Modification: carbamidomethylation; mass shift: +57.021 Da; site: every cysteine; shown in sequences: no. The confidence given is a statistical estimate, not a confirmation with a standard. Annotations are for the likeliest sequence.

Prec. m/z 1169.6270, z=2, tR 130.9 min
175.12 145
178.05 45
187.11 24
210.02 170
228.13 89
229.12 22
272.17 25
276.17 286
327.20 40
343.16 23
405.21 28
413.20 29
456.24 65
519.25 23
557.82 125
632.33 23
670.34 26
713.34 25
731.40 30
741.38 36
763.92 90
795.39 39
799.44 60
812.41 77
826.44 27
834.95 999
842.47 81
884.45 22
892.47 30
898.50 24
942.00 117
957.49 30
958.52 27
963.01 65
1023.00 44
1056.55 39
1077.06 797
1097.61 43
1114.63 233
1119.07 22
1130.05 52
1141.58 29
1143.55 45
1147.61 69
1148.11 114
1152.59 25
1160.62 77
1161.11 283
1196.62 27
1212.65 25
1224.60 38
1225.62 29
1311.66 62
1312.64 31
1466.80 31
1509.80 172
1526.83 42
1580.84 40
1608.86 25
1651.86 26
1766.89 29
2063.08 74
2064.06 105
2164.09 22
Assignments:
175.12 y1
276.17 y2
405.21 y3
519.25 y4
632.33 y5
731.40 y6
1114.63 y9
1526.83 y13
763.92 y13++
799.44 y14++
834.95 y15++
892.47 y16++
942.00 y17++
228.13 b2
327.20 b3
456.24 b4
670.34 b6
741.38 b7
812.41 b8
1224.60 b12
2063.08 b19
1097.61 y9-NH3
1509.80 y13-NH3
1580.84 y14-NH3
1651.86 y15-NH3
826.44 y15-NH3++
1766.89 y16-NH3
795.39 b8-NH3
958.52 b18-H2O++
1196.62 a12
1160.62 parent-H2O++
1161.11 parent-NH3++
229.12 internal VE
343.16 internal NVE
413.20 internal PTVD
Hits: {"LNVEVDAAPTVDLNRVLNETR": "high"}
Formula: C99H168N30O35; Theoretical neutral mass: 2337.2288 Da; Precursor mass error: +4.5 ppm; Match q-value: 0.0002; Neutral mass: 2337.239 Da; Stretches of unproven order: L1-N2, P9-D12, L13-R15

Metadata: The study's record names Homo sapiens and Mus musculus. Digested with trypsin. Acquisition instrument: Q Exactive.